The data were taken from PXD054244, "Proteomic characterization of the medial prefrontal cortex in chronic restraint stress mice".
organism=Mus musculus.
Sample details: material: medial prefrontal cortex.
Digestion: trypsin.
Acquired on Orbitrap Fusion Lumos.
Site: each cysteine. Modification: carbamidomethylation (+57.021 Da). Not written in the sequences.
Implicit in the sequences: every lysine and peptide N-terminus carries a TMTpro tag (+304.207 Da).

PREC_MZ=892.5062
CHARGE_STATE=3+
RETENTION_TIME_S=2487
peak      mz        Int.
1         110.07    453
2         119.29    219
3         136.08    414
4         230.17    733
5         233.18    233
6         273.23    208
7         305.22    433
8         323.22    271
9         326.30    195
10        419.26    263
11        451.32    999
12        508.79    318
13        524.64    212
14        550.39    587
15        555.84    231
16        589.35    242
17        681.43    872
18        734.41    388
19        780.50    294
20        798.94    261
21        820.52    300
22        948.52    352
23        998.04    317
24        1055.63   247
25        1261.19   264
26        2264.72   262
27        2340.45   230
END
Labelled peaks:
- y1 +K, 451.32
- y2 +V, 550.39
- y3 +M, 681.43
- y4 +V, 780.50
- b1 +N, 419.26
- b4^2 +MQK, 555.84
- b7^2 +VEE, 734.41
- b8^2 +E, 798.94
- b11^2 +GEI, 948.52
- b12^2 +V, 998.04
- cleaved tag, 305.22
Hits:
1) NMQKVEEEGEIVMVK, very strong
Modified residues: only the fixed ones
Precursor error: +4.2 ppm
Intensity explained: 51%
Bond coverage: 8 of 14
From protein: Rap guanine nucleotide exchange factor 2 (Rapgef2, Q8CHG7)
Protein positions: 241-255
Measured neutral mass: 2674.497 Da
Order not shown by the fragments: M2-K4, V5-E7, G9-I11